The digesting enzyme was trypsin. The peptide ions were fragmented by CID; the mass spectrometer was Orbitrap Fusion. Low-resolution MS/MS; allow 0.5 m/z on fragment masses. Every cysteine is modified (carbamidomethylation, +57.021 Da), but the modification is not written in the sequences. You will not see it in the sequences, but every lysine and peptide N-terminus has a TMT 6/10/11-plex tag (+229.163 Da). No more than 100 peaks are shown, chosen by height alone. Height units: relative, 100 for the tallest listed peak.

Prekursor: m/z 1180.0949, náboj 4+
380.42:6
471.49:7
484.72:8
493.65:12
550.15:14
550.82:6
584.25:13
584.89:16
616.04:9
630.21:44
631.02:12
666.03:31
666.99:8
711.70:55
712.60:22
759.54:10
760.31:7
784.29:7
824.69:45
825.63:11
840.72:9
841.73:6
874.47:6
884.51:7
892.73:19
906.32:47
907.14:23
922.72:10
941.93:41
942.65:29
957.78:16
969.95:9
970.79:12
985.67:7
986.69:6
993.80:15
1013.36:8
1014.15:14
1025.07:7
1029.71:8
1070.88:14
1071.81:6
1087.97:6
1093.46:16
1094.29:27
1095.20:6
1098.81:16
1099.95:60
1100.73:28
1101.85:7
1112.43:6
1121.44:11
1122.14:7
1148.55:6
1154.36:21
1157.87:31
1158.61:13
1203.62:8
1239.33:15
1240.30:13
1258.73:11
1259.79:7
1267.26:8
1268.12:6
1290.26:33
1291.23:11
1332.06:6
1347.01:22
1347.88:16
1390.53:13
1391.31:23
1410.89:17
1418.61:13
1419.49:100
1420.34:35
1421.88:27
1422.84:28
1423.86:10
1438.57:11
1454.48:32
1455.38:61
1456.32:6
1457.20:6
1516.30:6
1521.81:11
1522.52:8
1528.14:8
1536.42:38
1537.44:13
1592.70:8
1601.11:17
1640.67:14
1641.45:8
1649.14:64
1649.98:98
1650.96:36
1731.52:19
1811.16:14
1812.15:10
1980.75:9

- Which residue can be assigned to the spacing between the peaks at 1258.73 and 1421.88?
  Delta = 163.15; match: tyrosine (Y) (residue mass 163.06).

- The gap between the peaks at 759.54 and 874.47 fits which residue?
  The two peaks differ by 114.93; this matches aspartate (D), residue mass 115.03.

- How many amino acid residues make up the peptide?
  34 residues.

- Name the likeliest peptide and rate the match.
    KSPLTICYPEYAGSNTYEEAAAYIQCQFEDLNKR [99%]

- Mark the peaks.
  1649.14 y26(2+), 1099.95 y26(3+), 711.70 b8(2+), 906.32 b11(2+), 824.69 b10(2+), 630.21 b7(2+), 941.93 b12(2+), 1454.48 y23(2+), 1157.87 y17(2+), 1422.84 b8 M+1, 1421.88 b8, 1347.01 y20(2+), 957.78 y13(2+) or a5, 1098.81 b6, 1239.33 y18(2+), 550.15 b6(2+), 1070.88 b15(2+) or a6, 1811.16 b11, 1640.67 b25(2+), 1418.61 y22(2+), 1390.53 y21(2+), 493.65 b5(2+), 1121.44 b16(2+), 1258.73 b7, 1438.57 y9 or b22(2+), 759.54 y4, 1812.15 b11 M+1, 969.95 y23(3+) or b13(2+), 840.72 y11(2+), 1267.26 b18(2+), 884.51 b4, 985.67 b5, 1259.79 b7 M+1, 380.42 y4(2+), 1332.06 b19(2+), 874.47 y5